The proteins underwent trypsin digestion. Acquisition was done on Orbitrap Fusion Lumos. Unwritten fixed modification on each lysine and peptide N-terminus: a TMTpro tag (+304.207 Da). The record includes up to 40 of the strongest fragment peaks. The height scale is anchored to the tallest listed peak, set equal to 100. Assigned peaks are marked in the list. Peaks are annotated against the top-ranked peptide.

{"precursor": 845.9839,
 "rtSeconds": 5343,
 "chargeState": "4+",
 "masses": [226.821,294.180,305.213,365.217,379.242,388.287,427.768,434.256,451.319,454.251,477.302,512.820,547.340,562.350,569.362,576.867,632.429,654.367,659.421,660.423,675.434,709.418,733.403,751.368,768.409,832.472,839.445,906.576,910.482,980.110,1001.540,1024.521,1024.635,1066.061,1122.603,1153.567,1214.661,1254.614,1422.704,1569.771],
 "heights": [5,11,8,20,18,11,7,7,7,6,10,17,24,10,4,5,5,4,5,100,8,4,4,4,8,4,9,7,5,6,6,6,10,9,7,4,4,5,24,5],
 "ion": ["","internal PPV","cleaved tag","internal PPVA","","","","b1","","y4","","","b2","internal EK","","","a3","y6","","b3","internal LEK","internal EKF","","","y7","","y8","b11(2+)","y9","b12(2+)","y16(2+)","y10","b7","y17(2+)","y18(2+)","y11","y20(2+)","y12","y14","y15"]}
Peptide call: ELLPPVALLEKFPATENAANTVAHAR (99%)
Modified residues: only the fixed ones
Formula: C141[13C]14H252N36[15N]4O43
Error: -1.4 ppm
Cleavages seen: 18 of 25
Neutral mass: 3379.906 Da
Residues whose order the peaks leave open: P4-V6, P13-A14, T21-V22, A23-R26